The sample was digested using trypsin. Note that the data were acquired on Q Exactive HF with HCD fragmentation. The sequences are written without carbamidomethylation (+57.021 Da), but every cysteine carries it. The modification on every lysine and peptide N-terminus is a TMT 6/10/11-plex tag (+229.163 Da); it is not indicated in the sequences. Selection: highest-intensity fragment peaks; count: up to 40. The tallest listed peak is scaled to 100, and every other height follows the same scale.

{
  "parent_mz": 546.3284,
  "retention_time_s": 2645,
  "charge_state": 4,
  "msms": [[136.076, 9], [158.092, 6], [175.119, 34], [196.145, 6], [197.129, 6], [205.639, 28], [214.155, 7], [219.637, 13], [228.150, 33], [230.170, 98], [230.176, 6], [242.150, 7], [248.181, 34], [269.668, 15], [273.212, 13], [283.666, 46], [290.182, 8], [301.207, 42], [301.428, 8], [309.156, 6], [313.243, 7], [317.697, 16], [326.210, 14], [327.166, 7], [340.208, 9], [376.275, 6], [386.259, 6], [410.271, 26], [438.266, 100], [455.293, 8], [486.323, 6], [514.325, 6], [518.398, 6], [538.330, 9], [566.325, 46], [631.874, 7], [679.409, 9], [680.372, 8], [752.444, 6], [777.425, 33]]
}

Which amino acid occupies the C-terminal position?
Residue: arginine (R).

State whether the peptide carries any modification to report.
Nope.

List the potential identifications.
1) AHQILQQKPTQYLR 0.99

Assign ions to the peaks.
y(1) (175.119), y(5) (680.372), y(6) (777.425), y(8)²⁺ (631.874), y(10)²⁺ (752.444), b(1) (301.207), b(2) (438.266), b(2)²⁺ (219.637), b(3) (566.325), b(3)²⁺ (283.666), b(4) (679.409), b(4)²⁺ (340.208), y(1)-NH3 (158.092), a(1) (273.212), a(2) (410.271), a(3) (538.330), QI-CO internal (214.155), QI internal (242.150), PTQ-H2O internal (309.156), PTQ internal (327.166), QK internal (486.323), immonium Y (136.076), whole tag (230.170)

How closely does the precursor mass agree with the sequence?
The deviation from the calculated m/z of 546.3270 is +2.6 ppm.

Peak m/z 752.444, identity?
m/z 752.444 is due to y(10)²⁺, that is, the last 10 residues (LQQKPTQYLR), charge 2+.